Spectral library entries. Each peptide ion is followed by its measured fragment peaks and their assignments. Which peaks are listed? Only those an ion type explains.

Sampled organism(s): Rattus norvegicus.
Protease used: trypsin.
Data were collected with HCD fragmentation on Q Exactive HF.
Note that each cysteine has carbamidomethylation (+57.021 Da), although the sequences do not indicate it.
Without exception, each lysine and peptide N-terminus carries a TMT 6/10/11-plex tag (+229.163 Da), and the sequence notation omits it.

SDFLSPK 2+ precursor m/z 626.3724
120.08 = 1078 [Imm-F]
230.17 = 9999 [intact tag]
317.20 = 803 [b1]
376.28 = 4877 [y1]
432.23 = 2544 [b2]
473.33 = 3826 [y2]
560.36 = 1837 [y3]
579.30 = 1364 [b3]
617.37 = 877 [p-H2O²⁺]
673.44 = 377 [y4]
692.38 = 1205 [b4]
761.40 = 441 [b5-H2O]
779.41 = 1931 [b5]
820.51 = 1140 [y5]
935.54 = 372 [y6]
Conf.: very high

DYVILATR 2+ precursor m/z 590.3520
112.09 = 1231 [Imm-R-NH3]
136.08 = 1817 [Imm-Y]
158.09 = 2091 [y1-NH3]
175.12 = 9999 [y1]
230.17 = 7064 [intact tag]
259.14 = 2308 [y2-NH3]
276.17 = 564 [y2]
330.18 = 855 [y3-NH3]
345.20 = 2520 [b1]
347.21 = 583 [y3]
508.26 = 1562 [b2]
573.37 = 1123 [y5]
579.33 = 661 [a3]
581.35 = 1035 [p-H2O²⁺]
607.33 = 4593 [b3]
672.44 = 684 [y6]
720.42 = 5696 [b4]
833.50 = 2748 [b5]
835.50 = 3462 [y7]
904.54 = 2072 [b6]
1005.57 = 734 [b7]
Conf.: very high

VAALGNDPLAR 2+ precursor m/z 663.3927
175.12 = 2396 [y1]
229.13 = 341 [y2-NH3]
230.17 = 5370 [intact tag]
301.25 = 924 [a1]
329.24 = 1694 [b1]
400.28 = 1104 [b2]
439.27 = 621 [y4-NH3]
456.29 = 9999 [y4]
471.31 = 1414 [b3]
584.40 = 960 [b4]
870.49 = 5549 [b7]
926.52 = 357 [y9]
997.55 = 1065 [y10]
Conf.: very high